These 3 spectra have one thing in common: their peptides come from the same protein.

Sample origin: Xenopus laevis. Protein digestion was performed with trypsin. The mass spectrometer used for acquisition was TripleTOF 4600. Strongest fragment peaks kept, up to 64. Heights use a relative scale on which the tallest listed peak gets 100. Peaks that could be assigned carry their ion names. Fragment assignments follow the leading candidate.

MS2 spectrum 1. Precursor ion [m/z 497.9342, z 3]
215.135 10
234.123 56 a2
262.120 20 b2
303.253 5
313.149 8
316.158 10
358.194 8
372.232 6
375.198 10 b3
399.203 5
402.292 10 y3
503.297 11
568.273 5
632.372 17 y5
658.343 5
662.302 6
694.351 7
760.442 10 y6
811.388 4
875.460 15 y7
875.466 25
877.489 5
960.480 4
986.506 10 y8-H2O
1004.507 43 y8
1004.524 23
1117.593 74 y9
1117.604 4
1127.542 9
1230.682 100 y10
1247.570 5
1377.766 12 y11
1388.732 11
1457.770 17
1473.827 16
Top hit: NFLLEDQETVKR
Confidence: 99%
Other possibilities: none in contention

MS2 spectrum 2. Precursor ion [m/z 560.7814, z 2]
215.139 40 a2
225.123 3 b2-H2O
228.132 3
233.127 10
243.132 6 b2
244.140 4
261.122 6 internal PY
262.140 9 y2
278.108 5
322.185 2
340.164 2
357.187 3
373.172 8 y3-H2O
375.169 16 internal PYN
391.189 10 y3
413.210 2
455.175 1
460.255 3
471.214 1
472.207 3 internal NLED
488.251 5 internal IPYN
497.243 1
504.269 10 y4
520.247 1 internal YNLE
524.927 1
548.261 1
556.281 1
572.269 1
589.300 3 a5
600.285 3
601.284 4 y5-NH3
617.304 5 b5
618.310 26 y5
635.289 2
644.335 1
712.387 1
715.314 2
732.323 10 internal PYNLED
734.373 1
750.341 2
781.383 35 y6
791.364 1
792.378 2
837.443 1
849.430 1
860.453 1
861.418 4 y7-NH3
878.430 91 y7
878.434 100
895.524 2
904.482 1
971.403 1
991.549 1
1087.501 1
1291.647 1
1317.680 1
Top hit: EIPYNLEDK
Confidence: 99%
Other possibilities: none in contention

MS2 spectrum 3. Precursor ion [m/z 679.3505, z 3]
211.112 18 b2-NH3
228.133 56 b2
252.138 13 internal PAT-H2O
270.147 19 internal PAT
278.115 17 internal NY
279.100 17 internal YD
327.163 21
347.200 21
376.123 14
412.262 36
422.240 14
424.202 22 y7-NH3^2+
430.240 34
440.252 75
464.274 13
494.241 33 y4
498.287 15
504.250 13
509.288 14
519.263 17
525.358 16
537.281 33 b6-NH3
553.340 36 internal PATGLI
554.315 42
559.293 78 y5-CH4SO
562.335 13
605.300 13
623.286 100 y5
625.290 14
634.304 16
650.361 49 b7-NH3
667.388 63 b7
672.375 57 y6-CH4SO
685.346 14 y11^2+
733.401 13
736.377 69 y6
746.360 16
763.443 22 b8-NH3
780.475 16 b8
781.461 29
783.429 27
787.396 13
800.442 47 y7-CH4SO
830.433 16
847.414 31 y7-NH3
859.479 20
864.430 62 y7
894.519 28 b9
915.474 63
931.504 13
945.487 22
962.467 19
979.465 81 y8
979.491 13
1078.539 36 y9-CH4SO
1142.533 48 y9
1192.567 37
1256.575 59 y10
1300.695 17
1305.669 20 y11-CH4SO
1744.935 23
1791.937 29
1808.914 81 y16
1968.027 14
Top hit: LNPATGLINYDQLEM(ox)TAR
Confidence: 99%
Other possibilities: none in contention

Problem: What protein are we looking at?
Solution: Serine hydroxymethyltransferase (shmt2.L, Q6AXB3).

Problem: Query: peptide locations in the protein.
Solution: LNPATGLINYDQLEMTAR (189-206), EIPYNLEDK (298-306), NFLLEDQETVKR (462-473).

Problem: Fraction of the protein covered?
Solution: 8% of the sequence (39 out of 496 residues).